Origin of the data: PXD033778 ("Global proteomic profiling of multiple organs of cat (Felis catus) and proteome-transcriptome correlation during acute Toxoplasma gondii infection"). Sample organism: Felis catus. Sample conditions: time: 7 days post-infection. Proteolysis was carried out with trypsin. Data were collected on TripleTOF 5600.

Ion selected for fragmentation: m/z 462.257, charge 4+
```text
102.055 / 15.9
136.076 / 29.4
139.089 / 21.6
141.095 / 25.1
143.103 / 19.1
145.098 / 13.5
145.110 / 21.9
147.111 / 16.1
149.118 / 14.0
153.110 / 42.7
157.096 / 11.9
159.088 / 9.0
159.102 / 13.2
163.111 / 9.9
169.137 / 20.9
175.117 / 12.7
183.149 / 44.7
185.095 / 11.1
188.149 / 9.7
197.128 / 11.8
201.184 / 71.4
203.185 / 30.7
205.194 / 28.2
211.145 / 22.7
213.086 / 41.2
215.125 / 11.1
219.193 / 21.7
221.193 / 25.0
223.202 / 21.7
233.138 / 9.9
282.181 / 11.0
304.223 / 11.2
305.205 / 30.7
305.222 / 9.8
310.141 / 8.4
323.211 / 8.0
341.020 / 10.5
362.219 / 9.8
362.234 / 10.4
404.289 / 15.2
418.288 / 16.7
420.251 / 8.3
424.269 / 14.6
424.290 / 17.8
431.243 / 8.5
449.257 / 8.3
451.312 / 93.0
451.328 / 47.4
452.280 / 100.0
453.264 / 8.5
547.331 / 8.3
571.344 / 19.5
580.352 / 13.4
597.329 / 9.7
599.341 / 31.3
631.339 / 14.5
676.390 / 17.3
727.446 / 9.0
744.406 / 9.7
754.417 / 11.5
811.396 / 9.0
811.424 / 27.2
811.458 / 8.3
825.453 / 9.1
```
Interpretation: [iTRAQ8plex]-FFPDPIASSEK[iTRAQ8plex] - secure, 99%
Modifications: an iTRAQ 8-plex tag on the N-terminus and an iTRAQ 8-plex tag on K11
Elemental formula: C72[13C]14H132N18[15N]2O24
Calculated monoisotopic mass: 1845.0134 Da
Protein: Niban 1/2/3 domain-containing protein (NIBAN1, A0ABI7WMA9)
Neutral mass: 1844.999 Da
What each peak is: 451.312 -> y1; 580.352 -> y2; 754.417 -> y4; 825.453 -> y5; 452.280 -> b1; 599.341 -> b2; 811.424 -> b4; 424.290 -> a1; 571.344 -> a2; 102.055 -> immonium E